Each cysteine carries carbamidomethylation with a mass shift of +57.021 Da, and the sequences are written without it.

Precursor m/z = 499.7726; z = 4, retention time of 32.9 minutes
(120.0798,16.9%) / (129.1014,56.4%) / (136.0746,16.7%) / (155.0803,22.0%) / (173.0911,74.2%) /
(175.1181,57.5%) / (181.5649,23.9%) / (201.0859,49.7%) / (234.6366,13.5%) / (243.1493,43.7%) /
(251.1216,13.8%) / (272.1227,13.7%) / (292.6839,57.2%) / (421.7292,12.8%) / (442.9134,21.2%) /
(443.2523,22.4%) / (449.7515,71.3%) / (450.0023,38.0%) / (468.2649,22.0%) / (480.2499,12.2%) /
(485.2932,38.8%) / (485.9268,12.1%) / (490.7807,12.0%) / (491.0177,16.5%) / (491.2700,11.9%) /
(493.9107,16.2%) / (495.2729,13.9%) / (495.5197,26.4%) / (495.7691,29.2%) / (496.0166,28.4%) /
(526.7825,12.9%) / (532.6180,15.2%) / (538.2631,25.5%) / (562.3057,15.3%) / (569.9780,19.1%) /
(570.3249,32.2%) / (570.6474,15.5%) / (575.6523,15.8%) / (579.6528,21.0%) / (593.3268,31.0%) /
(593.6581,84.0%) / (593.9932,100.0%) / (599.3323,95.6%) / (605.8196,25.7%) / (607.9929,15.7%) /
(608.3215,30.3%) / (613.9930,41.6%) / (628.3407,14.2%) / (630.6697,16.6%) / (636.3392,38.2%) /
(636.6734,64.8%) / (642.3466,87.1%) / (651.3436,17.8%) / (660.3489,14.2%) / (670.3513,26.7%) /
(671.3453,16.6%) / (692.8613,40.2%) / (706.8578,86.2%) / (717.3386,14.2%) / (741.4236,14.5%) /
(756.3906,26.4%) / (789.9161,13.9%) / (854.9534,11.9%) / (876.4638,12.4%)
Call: AEALREVSAAREEVPGRR
Assignment confidence: near certain
Modifications: none | Chemical formula: C82H142N30O28 | Backbone bonds with an ion: 8 of 17 | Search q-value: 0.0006 | Observed mass: 1995.061 Da
Fragment assignments:
m/z 175.1181: y1
m/z 485.2932: y4
m/z 243.1493: y4²⁺
m/z 292.6839: y5²⁺
m/z 421.7292: y7²⁺
m/z 442.9134: y12³⁺
m/z 485.9268: y13³⁺
m/z 575.6523: y15³⁺
m/z 599.3323: y16³⁺
m/z 449.7515: y16⁴⁺
m/z 201.0859: b2
m/z 272.1227: b3
m/z 670.3513: b6
m/z 706.8578: b13²⁺
m/z 756.3906: b14²⁺
m/z 607.9929: b17³⁺
m/z 468.2649: y4-NH3
m/z 234.6366: y4-NH3²⁺
m/z 491.2700: y8-NH3²⁺
m/z 526.7825: y9-NH3²⁺
m/z 562.3057: y10-NH3²⁺
m/z 605.8196: y11-NH3²⁺
m/z 173.0911: a2
m/z 495.2729: prec-H2O⁴⁺
m/z 495.5197: prec-NH3⁴⁺
m/z 155.0803: internal PG
m/z 443.2523: y12³⁺ 13C
m/z 450.0023: y16⁴⁺ 13C
m/z 495.7691: prec-NH3⁴⁺ 13C
m/z 496.0166: prec-NH3⁴⁺ 13C2

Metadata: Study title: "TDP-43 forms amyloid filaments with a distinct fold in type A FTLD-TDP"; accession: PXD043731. Organism(s): Homo sapiens. Digestion was done with chymotrypsin. These are HCD spectra acquired on Orbitrap Eclipse.